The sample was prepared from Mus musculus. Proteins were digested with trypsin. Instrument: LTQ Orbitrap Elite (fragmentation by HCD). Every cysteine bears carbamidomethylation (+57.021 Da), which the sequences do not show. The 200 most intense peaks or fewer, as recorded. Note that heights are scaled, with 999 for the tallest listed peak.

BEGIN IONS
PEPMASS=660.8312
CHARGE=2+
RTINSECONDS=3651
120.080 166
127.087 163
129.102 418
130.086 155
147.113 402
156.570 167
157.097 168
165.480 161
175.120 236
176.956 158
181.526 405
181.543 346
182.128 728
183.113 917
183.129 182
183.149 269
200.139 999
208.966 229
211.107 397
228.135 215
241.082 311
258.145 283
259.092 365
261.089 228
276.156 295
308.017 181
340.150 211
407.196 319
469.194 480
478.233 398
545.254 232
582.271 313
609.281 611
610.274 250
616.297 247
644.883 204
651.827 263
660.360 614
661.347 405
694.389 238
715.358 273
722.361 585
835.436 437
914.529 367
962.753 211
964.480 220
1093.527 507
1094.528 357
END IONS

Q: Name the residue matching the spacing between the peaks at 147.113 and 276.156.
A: With a residue mass of 129.043, glutamate (E) matches the gap of 129.043.

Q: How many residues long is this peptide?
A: The peptide is 11 residues long.

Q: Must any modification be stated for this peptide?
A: No, none.

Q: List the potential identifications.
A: QVEELLMAMEK
Reliability: 0.99

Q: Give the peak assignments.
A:
y1: 147.113
y2: 276.156
y3: 407.196
y4: 478.233
y5: 609.281
y6: 722.361
y7: 835.436
y8: 964.480
y9: 1093.527
b2: 228.135
y1-H2O: 129.102
y1-NH3: 130.086
y2-H2O: 258.145
b2-NH3: 211.107
b3-NH3: 340.150
b4-NH3: 469.194
b5-NH3: 582.271
a2: 200.139
precursor-H2O 2+: 651.827
internal EE-H2O: 241.082
internal EE: 259.092
internal ME: 261.089
y9 isotope: 1094.528